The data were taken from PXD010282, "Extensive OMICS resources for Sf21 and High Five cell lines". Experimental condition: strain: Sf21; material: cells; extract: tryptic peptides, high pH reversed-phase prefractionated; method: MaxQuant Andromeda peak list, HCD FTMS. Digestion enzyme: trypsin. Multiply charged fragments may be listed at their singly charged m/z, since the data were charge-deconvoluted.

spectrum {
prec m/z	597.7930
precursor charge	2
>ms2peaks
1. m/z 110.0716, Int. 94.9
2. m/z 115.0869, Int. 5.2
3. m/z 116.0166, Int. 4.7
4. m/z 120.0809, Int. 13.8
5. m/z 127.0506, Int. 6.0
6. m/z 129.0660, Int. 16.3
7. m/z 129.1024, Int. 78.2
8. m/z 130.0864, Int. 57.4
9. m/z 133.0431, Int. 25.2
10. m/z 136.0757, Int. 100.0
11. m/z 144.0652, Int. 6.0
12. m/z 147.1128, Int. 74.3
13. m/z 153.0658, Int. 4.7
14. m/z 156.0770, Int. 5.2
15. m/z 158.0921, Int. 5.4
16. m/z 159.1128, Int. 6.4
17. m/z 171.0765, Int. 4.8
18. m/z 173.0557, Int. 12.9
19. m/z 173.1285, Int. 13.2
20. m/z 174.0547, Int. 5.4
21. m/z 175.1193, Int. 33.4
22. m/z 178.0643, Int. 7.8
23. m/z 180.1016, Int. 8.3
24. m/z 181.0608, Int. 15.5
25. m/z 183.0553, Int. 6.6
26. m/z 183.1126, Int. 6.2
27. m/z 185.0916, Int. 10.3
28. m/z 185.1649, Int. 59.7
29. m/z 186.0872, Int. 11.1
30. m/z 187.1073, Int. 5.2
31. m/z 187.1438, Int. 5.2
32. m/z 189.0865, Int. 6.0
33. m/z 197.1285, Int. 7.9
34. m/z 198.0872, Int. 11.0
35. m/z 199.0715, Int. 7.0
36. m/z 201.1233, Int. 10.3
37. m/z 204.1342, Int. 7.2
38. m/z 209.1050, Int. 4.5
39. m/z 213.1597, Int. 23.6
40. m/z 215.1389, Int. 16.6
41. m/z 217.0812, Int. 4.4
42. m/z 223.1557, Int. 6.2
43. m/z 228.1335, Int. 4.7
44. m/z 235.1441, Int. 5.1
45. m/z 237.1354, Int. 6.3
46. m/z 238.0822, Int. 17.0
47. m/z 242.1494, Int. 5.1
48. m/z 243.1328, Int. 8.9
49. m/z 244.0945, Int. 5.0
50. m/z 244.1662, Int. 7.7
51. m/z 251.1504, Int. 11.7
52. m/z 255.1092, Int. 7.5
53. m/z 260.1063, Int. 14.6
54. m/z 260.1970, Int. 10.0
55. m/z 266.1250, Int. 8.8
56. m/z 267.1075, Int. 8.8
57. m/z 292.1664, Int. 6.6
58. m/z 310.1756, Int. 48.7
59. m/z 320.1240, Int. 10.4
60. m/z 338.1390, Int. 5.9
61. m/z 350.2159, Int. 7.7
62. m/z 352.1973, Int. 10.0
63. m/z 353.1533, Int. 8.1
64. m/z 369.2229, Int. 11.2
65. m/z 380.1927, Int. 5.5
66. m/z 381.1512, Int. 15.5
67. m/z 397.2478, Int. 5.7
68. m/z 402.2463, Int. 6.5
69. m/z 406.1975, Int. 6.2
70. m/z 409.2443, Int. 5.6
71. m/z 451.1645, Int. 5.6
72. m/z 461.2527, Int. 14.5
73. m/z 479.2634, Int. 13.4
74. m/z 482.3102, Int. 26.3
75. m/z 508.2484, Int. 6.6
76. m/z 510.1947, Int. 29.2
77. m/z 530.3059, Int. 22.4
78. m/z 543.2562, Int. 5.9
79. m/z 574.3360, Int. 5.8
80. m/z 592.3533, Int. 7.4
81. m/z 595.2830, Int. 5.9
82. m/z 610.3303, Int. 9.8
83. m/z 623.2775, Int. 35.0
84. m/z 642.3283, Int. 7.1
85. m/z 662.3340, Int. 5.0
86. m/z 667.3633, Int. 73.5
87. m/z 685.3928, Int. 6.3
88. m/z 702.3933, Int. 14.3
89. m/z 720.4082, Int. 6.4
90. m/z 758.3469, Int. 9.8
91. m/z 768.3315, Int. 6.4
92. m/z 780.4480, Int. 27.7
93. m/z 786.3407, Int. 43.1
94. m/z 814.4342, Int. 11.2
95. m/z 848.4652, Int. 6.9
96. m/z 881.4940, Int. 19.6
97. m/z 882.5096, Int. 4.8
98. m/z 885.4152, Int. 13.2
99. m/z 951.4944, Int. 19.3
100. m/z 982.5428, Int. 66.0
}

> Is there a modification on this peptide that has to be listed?
Modifications to report: none.

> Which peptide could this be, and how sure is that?
1) DGAHELYVYK	99%

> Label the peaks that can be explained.
ion	m/z
imm. H	110.0716
y1-H2O+	129.1024
y1-NH3+	130.0864
imm. Y	136.0757
y1+	147.1128
b2+	173.0557
b3+	244.0945
int(GAH)	266.1250
y2-H2O+	292.1664
y2+	310.1756
int(HEL)	380.1927
b4+	381.1512
int(ELY)	406.1975
y3+	409.2443
b5+	510.1947
int(HELY)	543.2562
a6+	595.2830
b6+	623.2775
y5+	685.3928
a7+	758.3469
b7-H2O+	768.3315
b7+	786.3407
y6+	814.4342
b8+	885.4152
y7+	951.4944

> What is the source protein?
Dedicator of cytokinesis protein 3 isoform X1 (LOC118262119, A0A9R0CTU7, Spodoptera frugiperda), residues 552 to 561; the same sequence is also encoded elsewhere (other genes: 3).